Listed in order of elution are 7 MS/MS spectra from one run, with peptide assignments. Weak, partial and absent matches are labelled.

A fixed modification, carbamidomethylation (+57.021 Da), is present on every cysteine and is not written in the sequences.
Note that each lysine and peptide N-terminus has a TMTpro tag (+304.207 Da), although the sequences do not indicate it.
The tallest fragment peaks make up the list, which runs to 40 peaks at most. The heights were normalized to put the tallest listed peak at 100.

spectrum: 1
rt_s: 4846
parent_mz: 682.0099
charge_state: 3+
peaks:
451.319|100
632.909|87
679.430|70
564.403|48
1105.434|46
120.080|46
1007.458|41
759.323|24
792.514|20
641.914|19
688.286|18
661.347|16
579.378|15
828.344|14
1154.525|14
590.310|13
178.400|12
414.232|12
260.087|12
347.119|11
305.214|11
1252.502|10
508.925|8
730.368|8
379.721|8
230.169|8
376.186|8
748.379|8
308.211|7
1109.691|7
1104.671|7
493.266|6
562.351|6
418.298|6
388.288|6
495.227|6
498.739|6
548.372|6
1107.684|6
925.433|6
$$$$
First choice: S(ph)SEASSGDFLDLK [55%]; or SS(ph)EASSGDFLDLK [45%]
Fragment matches for the leading candidate: 451.32 (y1); 564.40 (y2); 679.43 (y3); 792.51 (y4); 688.29 (b3); 759.32 (b4); 1105.43 (b8); 1252.50 (b9); 590.31 (b3-H3PO4); 661.35 (b4-H3PO4); 748.38 (b5-H3PO4); 828.34 (b5-H2O); 1007.46 (b8-H3PO4); 1154.53 (b9-H3PO4); 260.09 (SGD internal); 347.12 (SSGD internal); 376.19 (DFL internal); 120.08 (immonium F); 305.21 (intact tag)

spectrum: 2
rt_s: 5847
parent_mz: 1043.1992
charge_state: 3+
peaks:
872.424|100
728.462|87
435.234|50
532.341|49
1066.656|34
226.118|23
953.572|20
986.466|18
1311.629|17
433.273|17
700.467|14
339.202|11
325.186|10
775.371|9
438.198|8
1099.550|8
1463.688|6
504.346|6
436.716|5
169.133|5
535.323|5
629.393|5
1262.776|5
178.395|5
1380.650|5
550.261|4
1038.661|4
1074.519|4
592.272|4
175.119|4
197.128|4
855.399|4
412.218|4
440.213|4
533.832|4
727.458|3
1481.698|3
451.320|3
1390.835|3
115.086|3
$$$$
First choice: QVPVPQLPVQSATS(ph)PDLNPPQDPYR [95%]
Molecular formula: C130[13C]7H217N34[15N]2O45P
Error: +1.5 ppm
Matched intensity: 95%
Backbone bonds with an ion: 16 of 24
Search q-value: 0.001
Residues the ladder does not order: P5-Q6, P8-V9, S11-S14, P15-D16, P20-Q21, P23-Y24
Fragment matches: 175.12 (y1); 435.23 (y3); 550.26 (y4); 775.37 (y6); 872.42 (y7); 436.72 (y7 2+); 986.47 (y8); 1099.55 (y9); 1311.63 (y11); 433.27 (b1); 532.34 (b2); 629.39 (b3); 728.46 (b4); 953.57 (b6); 1066.66 (b7); 1262.78 (b9); 1390.84 (b10); 855.40 (y7-NH3); 1380.65 (y12-H3PO4); 1481.70 (y13-H3PO4); 504.35 (a2); 700.47 (a4); 1038.66 (a7); 169.13 (VP-CO internal); 197.13 (VP internal); 226.12 (PQ internal); 325.19 (VPQ internal); 339.20 (PQL internal); 412.22 (PVQS internal); 438.20 (PPQD internal); 440.21 (PDLN internal); 535.32 (PVPQL internal)

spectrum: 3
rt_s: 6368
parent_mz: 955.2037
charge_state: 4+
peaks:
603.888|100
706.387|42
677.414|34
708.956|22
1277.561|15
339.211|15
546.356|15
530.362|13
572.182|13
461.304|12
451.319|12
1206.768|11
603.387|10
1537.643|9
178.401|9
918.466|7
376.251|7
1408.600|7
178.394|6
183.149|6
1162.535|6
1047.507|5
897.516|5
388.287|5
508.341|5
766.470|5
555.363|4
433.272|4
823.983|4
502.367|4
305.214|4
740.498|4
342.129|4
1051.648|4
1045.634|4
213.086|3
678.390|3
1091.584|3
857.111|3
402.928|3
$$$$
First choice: AGLCPDEDDMEGDS(ph)FFDDPIPKPEK selected as M+1 [99%]
Molecular formula: C145[13C]21H254N31[15N]6O58PS2
Matched intensity: 86%
Backbone bonds with an ion: 18 of 24
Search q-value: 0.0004
Residues the ladder does not order: P5-D6, G12-F15, P19-I20, P23-E24
Fragment matches: 451.32 (y1); 677.41 (y3); 339.21 (y3 2+); 555.36 (y4 2+); 1206.77 (y5); 603.89 (y5 2+); 402.93 (y5 3+); 708.96 (y7 2+); 766.47 (y8 2+); 823.98 (y9 2+); 897.52 (y10 2+); 376.25 (b1); 433.27 (b2); 546.36 (b3); 706.39 (b4); 918.47 (b6); 1047.51 (b7); 1162.54 (b8); 1277.56 (b9); 1408.60 (b10); 1537.64 (b11); 1091.58 (y14-H3PO4 2+); 678.39 (a4); 213.09 (PD internal); 342.13 (PDE internal); 502.37 (PK-CO internal); 530.36 (PK internal); 572.18 (PDEDD internal); 740.50 (PIPK internal); 305.21 (intact tag)

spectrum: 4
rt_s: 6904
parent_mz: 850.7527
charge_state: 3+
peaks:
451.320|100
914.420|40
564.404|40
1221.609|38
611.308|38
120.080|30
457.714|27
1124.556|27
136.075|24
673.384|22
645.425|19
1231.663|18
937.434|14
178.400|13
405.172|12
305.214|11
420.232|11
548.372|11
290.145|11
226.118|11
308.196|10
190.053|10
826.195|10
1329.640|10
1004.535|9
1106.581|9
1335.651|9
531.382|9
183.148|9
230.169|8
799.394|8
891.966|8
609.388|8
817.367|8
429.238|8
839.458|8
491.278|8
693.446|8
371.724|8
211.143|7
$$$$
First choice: GELS(ph)PSFLNPPLPPSIDDRD [99%]
Molecular formula: C104[13C]7H174N25[15N]2O39P
Error: -0.5 ppm
Matched intensity: 52%
Backbone bonds with an ion: 8 of 19
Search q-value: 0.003
Residues the ladder does not order: G1-E2, L3-L8, P11-L12, P14-D17, R19-D20
Fragment matches: 290.15 (y2); 405.17 (y3); 817.37 (y7); 914.42 (y8); 457.71 (y8 2+); 1124.56 (y10); 1221.61 (y11); 611.31 (y11 2+); 1335.65 (y12); 491.28 (b2); 1329.64 (b9); 673.38 (b4-H3PO4); 937.43 (b6-H2O); 1004.54 (b7-H3PO4); 1231.66 (b9-H3PO4); 183.15 (PL-CO internal); 211.14 (PL internal); 308.20 (PPL internal); 120.08 (immonium F); 305.21 (intact tag)

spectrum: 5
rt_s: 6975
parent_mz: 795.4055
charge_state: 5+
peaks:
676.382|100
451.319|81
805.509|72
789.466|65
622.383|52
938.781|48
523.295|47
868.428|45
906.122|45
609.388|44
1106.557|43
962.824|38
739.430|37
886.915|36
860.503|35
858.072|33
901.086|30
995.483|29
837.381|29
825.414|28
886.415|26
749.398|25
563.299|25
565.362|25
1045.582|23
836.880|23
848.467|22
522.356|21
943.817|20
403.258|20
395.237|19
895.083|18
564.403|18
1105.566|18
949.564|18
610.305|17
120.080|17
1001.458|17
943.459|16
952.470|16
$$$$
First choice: EELIAQGLLES(ph)EDRPAEDSEDEVLAELRK selected as M+1 [45%]; or EELIAQGLLESEDRPAEDS(ph)EDEVLAELRK selected as M+1 [45%]
Fragment matches for the leading candidate: 451.32 (y1); 858.07 (y19 3+); 901.09 (y20 3+); 938.78 (y21 3+); 995.48 (y23 3+); 563.30 (b2); 676.38 (b3); 789.47 (b4); 860.50 (b5); 1045.58 (b7); 622.38 (y8-H2O 2+)

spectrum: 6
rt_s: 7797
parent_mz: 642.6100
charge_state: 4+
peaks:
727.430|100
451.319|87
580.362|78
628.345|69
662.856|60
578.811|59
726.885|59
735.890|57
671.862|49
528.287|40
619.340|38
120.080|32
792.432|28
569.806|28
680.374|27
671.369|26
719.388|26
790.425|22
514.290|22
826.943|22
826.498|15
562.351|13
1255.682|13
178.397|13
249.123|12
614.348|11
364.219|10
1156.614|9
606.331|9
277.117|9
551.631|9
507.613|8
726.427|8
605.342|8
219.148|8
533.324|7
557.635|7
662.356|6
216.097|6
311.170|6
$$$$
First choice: LDADAVS(-h2o)PTVSQLSAVFEK [75%]; or LDADAVSPT(-h2o)VSQLSAVFEK [10%]; or other [15%]
Fragment matches for the leading candidate: 451.32 (y1); 580.36 (y2); 727.43 (y3); 364.22 (y3 2+); 826.50 (y4); 533.32 (b2); 719.39 (b4); 790.43 (b5); 1156.61 (b9); 1255.68 (b10); 562.35 (y2-H2O); 120.08 (immonium F)

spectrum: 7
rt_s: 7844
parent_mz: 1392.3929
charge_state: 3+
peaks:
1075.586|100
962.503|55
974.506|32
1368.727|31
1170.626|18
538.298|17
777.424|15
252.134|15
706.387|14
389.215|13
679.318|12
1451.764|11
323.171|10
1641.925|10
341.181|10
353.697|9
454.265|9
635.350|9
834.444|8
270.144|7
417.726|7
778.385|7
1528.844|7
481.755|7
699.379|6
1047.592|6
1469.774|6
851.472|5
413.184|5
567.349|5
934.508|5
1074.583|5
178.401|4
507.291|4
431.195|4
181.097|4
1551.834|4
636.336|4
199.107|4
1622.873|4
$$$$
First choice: AMQAAGQIPATALLPTMT(ph)PDGLAVTPTPVPVVGSQMTR selected as M+2 [60%]; or AMQAAGQIPATALLPT(ph)MTPDGLAVTPTPVPVVGSQMTR selected as M+2 [15%]; or AMQAAGQIPATALLPTMTPDGLAVT(ph)PTPVPVVGSQMTR selected as M+2 [10%]
Fragment matches for the leading candidate: 679.32 (y6); 778.39 (y7); 974.51 (y9); 1170.63 (y11); 636.34 (y12 2+); 1368.73 (y13); 1469.77 (y14); 507.29 (b2); 635.35 (b3); 706.39 (b4); 777.42 (b5); 834.44 (b6); 962.50 (b7); 1075.59 (b8); 1528.84 (b13); 1641.93 (b14); 1451.76 (y14-H2O); 934.51 (a7); 1047.59 (a8); 181.10 (PT-H2O internal); 199.11 (PT internal); 252.13 (PAT-H2O internal); 270.14 (PAT internal); 341.18 (PATA internal); 454.27 (PATAL internal); 567.35 (PATALL internal)

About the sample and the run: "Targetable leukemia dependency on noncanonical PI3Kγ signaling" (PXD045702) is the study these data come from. The biological source of the sample is Homo sapiens. The study examines the dependency of acute leukemia cells on noncanonical PI3Kγ signaling, including PAK1 as a substrate, and the effects of the PI3Kγ inhibitor eganelisib. These runs are two injections of one TMTpro-18plex multiplexed phosphopeptide-enriched sample, so the conditions are mixed within each run. Recorded for this sample: extract: phosphopeptide enrichment (Fe-NTA). Digest: trypsin. Instrument and fragmentation method: Orbitrap Fusion Lumos, HCD.